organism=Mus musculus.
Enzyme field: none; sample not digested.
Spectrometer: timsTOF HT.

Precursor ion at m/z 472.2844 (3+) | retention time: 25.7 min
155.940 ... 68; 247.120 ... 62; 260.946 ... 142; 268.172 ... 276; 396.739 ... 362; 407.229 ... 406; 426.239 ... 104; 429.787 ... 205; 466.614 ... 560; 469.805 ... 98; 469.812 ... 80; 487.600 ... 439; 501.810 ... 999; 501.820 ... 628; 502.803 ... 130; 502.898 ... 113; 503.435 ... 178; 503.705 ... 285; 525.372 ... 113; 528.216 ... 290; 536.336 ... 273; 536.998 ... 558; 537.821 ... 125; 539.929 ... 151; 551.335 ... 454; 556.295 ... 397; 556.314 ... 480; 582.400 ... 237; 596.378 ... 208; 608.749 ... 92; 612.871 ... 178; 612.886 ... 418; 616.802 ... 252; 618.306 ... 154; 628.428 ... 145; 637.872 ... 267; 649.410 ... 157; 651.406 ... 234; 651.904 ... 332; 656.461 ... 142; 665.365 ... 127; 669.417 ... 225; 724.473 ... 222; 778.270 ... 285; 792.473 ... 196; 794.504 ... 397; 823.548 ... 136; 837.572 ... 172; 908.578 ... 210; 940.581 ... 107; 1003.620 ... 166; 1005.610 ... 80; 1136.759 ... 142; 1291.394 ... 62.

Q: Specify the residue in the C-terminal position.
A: M (methionine).

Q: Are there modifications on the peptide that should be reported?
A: Yes, this peptide carries acetylation on the N-terminus and oxidation on M12.

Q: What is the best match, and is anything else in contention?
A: [+42.0106]-ASLVPLKEKKLM[+15.9949] (confidence 0.99)

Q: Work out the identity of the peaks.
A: y8(2+) (501.810); p-NH3(3+) (466.614); y9(2+) (551.335); y3 (407.229); y6(2+) (396.739); y11(2+) M+1 (651.904); y4(2+) (268.172); y11(2+) (651.406); y6 (792.473); y8-CH4SO(2+) (469.812)

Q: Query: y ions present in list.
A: y3, y4, y6, y8, y9 and y11.